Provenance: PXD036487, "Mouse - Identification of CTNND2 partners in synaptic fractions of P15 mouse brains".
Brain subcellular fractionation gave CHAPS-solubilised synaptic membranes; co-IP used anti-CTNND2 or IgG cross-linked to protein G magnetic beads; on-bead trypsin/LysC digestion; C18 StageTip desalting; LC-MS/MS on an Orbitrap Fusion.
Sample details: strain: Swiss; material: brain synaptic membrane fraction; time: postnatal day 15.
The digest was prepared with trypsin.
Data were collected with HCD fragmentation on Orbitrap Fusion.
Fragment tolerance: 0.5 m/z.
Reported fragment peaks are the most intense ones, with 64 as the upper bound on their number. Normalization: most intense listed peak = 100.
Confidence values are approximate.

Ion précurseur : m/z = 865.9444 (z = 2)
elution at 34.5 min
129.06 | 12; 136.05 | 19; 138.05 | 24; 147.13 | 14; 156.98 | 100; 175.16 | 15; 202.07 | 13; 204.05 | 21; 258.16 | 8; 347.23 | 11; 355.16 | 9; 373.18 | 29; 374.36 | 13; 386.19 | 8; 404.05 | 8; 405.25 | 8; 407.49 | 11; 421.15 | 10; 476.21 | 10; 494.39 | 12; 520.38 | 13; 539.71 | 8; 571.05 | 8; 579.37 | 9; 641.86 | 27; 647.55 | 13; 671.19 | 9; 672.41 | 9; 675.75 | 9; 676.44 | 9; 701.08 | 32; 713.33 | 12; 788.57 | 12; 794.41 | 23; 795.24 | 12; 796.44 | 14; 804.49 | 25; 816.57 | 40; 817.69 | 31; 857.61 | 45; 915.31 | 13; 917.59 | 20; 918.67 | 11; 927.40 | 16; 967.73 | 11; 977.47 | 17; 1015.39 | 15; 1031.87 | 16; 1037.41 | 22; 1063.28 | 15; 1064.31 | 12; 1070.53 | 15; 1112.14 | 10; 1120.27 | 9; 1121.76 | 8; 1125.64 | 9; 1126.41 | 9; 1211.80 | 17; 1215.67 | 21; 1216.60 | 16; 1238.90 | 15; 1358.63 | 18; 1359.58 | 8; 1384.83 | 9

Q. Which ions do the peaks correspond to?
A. 129.06 is y1-18; 147.13 is y1; 202.07 is b3; 258.16 is y2-18; 355.16 is y3-18; 373.18 is y3; 520.38 is y4; 571.05 is y9-18(2+); 676.44 is y5; 701.08 is y12(2+) or b8; 796.44 is b9-18; 804.49 is y6; 917.59 is y7; 918.67 is y7 13C; 927.40 is b10; 1037.41 is b11-18; 1211.80 is b12; 1215.67 is y10; 1216.60 is y10 13C; 1358.63 is b13; 1359.58 is b13 13C

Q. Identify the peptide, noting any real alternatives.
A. GSGEGQGQILQRFPEK
Confidence: 99%

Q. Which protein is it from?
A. Myotubularin-related protein 5 (Sbf1, Q6ZPE2), residues 19 to 34.